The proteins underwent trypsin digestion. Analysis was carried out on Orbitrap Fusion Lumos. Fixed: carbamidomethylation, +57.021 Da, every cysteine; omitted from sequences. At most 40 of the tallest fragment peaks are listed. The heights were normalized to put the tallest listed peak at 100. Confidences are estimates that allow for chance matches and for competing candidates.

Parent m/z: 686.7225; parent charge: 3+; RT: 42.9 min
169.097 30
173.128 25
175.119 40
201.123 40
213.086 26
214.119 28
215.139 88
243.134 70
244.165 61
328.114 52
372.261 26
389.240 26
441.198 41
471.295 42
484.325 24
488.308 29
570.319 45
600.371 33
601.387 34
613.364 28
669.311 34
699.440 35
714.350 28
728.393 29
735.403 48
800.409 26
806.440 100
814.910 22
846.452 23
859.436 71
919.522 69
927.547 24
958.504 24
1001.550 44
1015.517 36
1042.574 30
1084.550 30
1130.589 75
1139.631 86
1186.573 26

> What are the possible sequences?
KIGATTYALPDDLVEVKPK
Chance of being right: 99%

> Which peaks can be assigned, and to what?
806.440: b8; 1139.631: y10; 919.522: b9; 244.165: y2; 328.114: internal-PDD; 735.403: b7; 570.319: y10²⁺; 471.295: b5; 441.198: internal-LPDD; 699.440: y6; 669.311: internal-PDDLVE; 600.371: y5; 1042.574: y9; 372.261: y3; 927.547: y8

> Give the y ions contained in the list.
y2, y3, y5, y6, y8, y9 and y10.

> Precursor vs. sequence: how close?
Expected m/z 686.7209; deviation +2.3 ppm.